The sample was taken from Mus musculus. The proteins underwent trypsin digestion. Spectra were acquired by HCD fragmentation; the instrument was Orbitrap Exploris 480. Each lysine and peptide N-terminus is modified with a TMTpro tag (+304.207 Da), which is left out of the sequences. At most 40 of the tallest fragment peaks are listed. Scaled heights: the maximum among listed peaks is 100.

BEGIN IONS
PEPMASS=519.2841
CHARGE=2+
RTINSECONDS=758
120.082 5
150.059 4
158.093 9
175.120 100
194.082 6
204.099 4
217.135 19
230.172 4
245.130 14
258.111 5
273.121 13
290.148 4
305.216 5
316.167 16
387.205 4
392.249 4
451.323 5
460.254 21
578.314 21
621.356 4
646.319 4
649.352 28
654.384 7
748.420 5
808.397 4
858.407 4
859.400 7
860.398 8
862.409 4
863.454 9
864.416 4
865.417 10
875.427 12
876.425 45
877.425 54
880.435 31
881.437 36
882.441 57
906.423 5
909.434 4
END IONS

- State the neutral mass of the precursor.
  Applying (m/z − 1.00728) × 2 yields 1036.554 Da.

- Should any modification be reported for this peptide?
  No, none.

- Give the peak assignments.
  y1: 175.120
y2: 290.148
y4: 460.254
y6: 646.319
b1: 392.249
b3: 578.314
b4: 649.352
b5: 748.420
b6: 863.454
y1-NH3: 158.093
y2-NH3: 273.121
a4: 621.356
int GEA: 258.111
intact tag: 305.216

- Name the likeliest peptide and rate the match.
  #1 SGEAVDR, 98%

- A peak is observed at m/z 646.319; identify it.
  For m/z 646.319, the assignment is y6: the last 6 residues (GEAVDR), charge 1+.